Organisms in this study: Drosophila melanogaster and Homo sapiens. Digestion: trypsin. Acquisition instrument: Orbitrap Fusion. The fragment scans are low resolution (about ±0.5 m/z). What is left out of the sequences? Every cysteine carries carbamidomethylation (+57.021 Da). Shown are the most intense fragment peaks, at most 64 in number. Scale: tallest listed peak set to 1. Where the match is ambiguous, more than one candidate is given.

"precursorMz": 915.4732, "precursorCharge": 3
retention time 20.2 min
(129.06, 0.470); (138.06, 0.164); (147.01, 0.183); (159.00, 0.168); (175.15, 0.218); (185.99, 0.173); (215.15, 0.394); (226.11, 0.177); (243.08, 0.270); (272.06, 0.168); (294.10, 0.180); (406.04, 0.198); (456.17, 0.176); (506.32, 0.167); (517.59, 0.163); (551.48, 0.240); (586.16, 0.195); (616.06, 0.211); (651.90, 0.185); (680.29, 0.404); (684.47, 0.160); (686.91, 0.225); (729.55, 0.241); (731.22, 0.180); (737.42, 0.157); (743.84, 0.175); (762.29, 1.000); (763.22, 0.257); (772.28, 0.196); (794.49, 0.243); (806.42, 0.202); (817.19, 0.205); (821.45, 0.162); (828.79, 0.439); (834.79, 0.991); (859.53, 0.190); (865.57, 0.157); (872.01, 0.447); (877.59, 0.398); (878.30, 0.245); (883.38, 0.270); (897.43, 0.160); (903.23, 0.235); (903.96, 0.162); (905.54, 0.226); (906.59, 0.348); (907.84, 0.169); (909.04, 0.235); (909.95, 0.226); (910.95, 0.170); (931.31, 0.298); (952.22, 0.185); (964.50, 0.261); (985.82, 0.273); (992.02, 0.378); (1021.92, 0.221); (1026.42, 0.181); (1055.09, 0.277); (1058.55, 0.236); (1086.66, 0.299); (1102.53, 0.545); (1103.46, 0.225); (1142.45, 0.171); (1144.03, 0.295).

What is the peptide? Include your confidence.
LEGGTDEDLKVLDEKPKDPVVYER (confidence 99%)

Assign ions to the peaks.
175.15 [y1], 762.29 [y6], 877.59 [y7], 1102.53 [y9], 616.06 [y10²⁺], 680.29 [y11²⁺], 794.49 [y13²⁺], 907.84 [y15²⁺], 964.50 [y16²⁺], 1021.92 [y17²⁺], 1086.66 [y18²⁺], 1144.03 [y19²⁺], 834.79 [y22³⁺], 243.08 [b2], 817.19 [b8], 1058.55 [b10], 992.02 [b18²⁺], 215.15 [a2], 272.06 [a3], 763.22 [y6 isotope], 1103.46 [y9 isotope]